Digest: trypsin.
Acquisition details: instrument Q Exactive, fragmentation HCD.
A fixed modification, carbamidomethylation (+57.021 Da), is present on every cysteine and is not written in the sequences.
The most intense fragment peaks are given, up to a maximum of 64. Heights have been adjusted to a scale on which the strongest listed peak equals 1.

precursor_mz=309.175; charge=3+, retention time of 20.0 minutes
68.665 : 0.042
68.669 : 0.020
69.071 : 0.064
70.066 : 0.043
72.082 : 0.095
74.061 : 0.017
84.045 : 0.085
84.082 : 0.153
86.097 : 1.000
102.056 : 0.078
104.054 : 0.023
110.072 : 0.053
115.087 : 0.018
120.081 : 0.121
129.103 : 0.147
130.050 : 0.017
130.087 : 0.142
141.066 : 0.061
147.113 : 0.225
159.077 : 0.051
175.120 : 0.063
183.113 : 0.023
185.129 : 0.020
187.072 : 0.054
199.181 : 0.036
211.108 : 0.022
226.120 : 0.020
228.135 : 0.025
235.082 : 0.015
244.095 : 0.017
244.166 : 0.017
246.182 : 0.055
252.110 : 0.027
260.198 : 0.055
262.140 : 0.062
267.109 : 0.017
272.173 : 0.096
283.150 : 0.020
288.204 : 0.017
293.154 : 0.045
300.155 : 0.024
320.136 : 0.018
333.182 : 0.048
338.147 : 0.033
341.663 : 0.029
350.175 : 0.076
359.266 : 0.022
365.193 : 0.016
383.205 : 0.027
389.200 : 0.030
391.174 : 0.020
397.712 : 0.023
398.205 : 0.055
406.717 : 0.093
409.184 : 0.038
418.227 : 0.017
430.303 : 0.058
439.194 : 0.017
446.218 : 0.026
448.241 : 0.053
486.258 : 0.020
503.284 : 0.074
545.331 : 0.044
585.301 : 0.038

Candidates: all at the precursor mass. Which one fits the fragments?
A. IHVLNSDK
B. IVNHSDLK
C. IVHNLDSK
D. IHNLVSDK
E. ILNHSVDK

Pick E, ILNHSVDK. Totals of matched b and y ions: 4 for A, 4 for B, 3 for C, 6 for D and 8 for E.

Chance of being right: 99%
Ion assignments:
147.113  y(1)
74.061  y(1)^2+
262.140  y(2)
448.241  y(4)
585.301  y(5)
293.154  y(5)^2+
350.175  y(6)^2+
406.717  y(7)^2+
129.103  y(1)-H2O
130.087  y(1)-NH3
341.663  y(6)-NH3^2+
397.712  y(7)-H2O^2+
398.205  y(7)-NH3^2+
199.181  a(2)
228.135  internal-LN
252.110  internal-NH
365.193  internal-LNH
439.194  internal-HSVD
72.082  immonium V
84.082  immonium K-NH3
86.097  immonium L/I
110.072  immonium H